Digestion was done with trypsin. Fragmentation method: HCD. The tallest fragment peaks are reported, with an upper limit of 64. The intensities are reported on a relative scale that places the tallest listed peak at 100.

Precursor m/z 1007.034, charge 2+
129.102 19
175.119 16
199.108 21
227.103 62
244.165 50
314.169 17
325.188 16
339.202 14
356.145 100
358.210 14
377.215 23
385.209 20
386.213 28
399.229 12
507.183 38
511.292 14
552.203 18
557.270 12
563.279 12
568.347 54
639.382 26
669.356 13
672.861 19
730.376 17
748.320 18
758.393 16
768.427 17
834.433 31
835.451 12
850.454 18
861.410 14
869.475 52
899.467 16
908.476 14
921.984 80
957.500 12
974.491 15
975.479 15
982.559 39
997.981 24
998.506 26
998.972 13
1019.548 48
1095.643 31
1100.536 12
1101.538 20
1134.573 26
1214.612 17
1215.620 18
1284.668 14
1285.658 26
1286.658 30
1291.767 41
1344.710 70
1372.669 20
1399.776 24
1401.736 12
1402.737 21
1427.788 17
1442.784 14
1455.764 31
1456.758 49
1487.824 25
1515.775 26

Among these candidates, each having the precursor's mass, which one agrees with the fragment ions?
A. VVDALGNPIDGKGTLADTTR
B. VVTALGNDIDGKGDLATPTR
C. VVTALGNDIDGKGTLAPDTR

Choice A, VVDALGNPIDGKGTLADTTR. Matches among the b and y ions: 15 for A, 3 for B and 3 for C.

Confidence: 0.99
Annotation: 175.119 = y1+, 314.169 = b3+, 325.188 = int. NPI, 377.215 = y3+, 385.209 = b4+, 511.292 = int. PIDGK, 563.279 = y5+, 669.356 = b7+, 672.861 = y13++, 758.393 = y15++, 834.433 = y8+, 850.454 = y17++, 957.500 = y19++, 1019.548 = y10+, 1134.573 = y11+, 1344.710 = y13+, 1515.775 = y15+